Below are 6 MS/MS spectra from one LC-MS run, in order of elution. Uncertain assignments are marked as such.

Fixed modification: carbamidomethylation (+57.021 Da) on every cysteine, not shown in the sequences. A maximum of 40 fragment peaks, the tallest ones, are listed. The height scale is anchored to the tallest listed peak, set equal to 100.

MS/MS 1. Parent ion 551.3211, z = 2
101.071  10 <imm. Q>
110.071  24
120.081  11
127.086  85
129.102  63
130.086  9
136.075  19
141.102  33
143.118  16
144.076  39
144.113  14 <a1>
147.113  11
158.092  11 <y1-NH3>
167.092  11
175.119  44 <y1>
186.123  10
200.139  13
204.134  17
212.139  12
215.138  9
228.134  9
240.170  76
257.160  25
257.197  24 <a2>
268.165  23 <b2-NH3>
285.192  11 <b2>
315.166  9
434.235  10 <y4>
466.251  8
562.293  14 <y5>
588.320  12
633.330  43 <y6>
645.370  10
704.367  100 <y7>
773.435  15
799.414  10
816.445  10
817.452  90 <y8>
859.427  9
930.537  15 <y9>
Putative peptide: (+43.01)-KLIAAQTGTR - 0.99
Precursor mass error: -2.3 ppm | Taxon: Homo sapiens | Neutral mass: 1100.628 Da

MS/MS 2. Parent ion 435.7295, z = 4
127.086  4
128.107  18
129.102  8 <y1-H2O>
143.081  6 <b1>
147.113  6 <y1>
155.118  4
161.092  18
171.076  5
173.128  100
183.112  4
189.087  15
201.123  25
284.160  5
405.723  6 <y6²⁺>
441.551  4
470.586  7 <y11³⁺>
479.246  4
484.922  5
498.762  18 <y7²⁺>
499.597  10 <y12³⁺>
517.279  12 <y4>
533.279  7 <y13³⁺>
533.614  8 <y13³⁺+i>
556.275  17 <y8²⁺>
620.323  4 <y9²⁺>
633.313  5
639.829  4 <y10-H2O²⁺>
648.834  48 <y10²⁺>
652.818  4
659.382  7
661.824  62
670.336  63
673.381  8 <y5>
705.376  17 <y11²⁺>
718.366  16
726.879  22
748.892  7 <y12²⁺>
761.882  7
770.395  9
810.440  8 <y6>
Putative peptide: (+43.01)-VTSLGKDWHRPCLK - 0.99
Precursor mass error: -2.8 ppm | Taxon: Homo sapiens | Neutral mass: 1738.889 Da

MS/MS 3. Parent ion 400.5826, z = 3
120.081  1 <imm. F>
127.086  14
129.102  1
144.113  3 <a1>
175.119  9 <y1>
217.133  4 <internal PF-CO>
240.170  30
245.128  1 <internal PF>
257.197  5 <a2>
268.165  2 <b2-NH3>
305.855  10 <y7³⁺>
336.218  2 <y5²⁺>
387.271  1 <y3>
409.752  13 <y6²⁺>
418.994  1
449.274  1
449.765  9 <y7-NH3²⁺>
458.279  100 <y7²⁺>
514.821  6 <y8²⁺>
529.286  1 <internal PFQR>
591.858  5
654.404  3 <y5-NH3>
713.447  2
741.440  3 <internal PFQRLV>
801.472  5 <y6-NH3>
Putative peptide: (+43.01)-KLPFQRLVR - 0.98
Precursor mass error: -3.2 ppm | Neutral mass: 1198.726 Da

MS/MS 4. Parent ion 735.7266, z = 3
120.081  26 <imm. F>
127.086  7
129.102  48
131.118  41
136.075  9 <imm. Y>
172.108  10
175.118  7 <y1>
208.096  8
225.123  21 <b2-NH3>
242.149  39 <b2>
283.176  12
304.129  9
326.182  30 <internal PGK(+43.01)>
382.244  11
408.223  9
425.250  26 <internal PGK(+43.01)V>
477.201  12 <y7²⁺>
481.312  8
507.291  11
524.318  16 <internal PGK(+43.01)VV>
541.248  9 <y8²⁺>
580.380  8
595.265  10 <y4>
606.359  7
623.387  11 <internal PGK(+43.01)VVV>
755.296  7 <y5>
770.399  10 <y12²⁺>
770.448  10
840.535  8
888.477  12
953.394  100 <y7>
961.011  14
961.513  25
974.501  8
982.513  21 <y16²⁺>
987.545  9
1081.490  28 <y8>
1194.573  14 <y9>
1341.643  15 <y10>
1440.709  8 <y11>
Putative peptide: IQPGK(+43.01)VVVFIKPTCPYCR - 0.60; alternatively (+43.01)-IQPGKVVVFIKPTCPYCR - 0.40
Taxon: Homo sapiens | Neutral mass: 2204.158 Da

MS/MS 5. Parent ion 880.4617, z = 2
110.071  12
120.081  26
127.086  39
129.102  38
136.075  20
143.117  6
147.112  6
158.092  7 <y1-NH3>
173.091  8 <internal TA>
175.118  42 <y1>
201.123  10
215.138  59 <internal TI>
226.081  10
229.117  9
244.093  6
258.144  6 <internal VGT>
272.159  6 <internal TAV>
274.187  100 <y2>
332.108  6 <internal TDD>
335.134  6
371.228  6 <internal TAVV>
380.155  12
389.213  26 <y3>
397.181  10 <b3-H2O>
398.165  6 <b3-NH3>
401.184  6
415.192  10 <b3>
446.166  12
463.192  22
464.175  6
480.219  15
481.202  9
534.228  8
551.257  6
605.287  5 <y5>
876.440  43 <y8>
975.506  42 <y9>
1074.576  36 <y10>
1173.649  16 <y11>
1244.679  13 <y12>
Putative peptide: (+43.01)-ENKTAVVVGTITDDVR - 0.90; alternatively ENK(+43.01)TAVVVGTITDDVR - 0.10
Precursor mass error: -1.3 ppm | Taxon: Homo sapiens | Neutral mass: 1758.909 Da

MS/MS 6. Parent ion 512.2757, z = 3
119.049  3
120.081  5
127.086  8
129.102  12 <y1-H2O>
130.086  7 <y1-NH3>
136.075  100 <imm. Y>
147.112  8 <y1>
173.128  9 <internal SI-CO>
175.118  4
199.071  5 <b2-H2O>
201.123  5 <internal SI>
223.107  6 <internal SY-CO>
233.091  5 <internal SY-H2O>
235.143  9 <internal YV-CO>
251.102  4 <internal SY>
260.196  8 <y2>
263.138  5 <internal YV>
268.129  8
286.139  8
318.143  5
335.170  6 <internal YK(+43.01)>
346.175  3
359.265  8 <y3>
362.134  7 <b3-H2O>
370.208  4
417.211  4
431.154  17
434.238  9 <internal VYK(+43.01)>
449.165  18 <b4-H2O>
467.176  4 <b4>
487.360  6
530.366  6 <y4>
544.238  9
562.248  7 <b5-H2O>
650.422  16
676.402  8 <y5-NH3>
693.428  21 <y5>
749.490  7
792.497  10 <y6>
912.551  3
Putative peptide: ESYSIYVYK(+43.01)VLK - 0.99
Precursor mass error: -1.7 ppm | Neutral mass: 1533.805 Da

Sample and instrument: The sample analysed here came from Homo sapiens. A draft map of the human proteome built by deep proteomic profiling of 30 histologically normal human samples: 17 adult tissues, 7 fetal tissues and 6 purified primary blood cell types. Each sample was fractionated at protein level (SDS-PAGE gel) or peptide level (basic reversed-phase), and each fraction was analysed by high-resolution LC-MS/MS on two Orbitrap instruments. Conditions of this sample: clinical group: histologically normal; time: adult; material: CD4+ T cells; extract: SDS-PAGE gel protein fractionation; method: gel fractionation, LTQ Orbitrap Velos; fraction: 05. The proteins had been digested by trypsin. Peptide fragmentation: HCD.